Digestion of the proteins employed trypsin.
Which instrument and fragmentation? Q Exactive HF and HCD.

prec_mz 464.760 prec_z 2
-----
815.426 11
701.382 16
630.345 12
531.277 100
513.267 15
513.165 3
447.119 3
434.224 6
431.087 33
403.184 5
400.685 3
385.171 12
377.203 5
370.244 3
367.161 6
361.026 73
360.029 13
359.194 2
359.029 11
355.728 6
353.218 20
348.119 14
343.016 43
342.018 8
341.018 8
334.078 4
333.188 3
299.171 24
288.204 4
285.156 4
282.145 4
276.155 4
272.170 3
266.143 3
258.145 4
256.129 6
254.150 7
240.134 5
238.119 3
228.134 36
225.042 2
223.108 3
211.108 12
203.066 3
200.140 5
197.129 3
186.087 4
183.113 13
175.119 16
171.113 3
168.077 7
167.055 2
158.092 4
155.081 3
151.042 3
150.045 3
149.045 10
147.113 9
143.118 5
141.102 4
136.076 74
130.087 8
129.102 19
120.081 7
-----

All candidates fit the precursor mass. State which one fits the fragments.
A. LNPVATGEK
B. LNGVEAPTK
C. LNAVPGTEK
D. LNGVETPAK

C
Matched b and y ions stand at 6 for A, 6 for B, 11 for C and 6 for D.

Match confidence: confident
Peak assignments: y1 at 147.113, y2 at 276.155, y3 at 377.203, y4 at 434.224, y5 at 531.277, y5²⁺ at 266.143, y6 at 630.345, y7 at 701.382, y8 at 815.426, b2 at 228.134, b3 at 299.171, y1-H2O at 129.102, y1-NH3 at 130.087, y2-H2O at 258.145, y3-H2O at 359.194, y5-H2O at 513.267, b2-NH3 at 211.108, b3-NH3 at 282.145, a2 at 200.140, internal PGT-H2O at 238.119, internal VPG at 254.150, internal PGT at 256.129, internal NAV at 285.156, internal PGTE at 385.171